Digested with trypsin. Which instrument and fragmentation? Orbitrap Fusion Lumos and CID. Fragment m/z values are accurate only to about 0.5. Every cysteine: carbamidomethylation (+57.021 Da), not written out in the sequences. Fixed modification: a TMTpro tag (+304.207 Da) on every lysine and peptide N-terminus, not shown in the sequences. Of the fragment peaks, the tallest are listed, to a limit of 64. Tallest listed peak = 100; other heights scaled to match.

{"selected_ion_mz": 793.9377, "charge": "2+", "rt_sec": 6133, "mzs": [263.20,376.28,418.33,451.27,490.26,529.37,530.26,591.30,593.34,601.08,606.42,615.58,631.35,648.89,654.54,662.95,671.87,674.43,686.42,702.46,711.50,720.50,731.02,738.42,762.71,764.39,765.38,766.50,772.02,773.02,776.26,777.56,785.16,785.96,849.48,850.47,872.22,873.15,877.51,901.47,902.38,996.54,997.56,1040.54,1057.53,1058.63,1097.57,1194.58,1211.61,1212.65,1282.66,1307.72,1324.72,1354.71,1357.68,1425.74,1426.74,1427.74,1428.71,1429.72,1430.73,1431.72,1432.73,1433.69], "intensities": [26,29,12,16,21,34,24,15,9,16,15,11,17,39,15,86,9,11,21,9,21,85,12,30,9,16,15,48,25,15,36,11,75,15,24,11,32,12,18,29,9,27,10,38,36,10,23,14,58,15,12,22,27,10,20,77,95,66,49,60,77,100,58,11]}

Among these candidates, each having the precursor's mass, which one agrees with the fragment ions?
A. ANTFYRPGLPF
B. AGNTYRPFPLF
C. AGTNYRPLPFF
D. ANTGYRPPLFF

A - ANTFYRPGLPF.

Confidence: confident, 99%
Explained peaks:
mz,ion
263.20,y2
376.28,b1 or y3
490.26,b2
529.37,b6++
530.26,y5
591.30,b3
606.42,y10++ or b8++
662.95,b9++
686.42,y6
711.50,b10++
738.42,b4
785.16,precursor-H2O++
849.48,y7
850.47,y7 M+1
901.47,b5
902.38,b5 M+1
996.54,y8
997.56,y8 M+1
1040.54,b6-NH3
1057.53,b6
1058.63,b6 M+1
1097.57,y9
1194.58,b8-NH3 or y10-NH3
1211.61,y10
1212.65,y10 M+1
1307.72,b9-NH3
1324.72,b9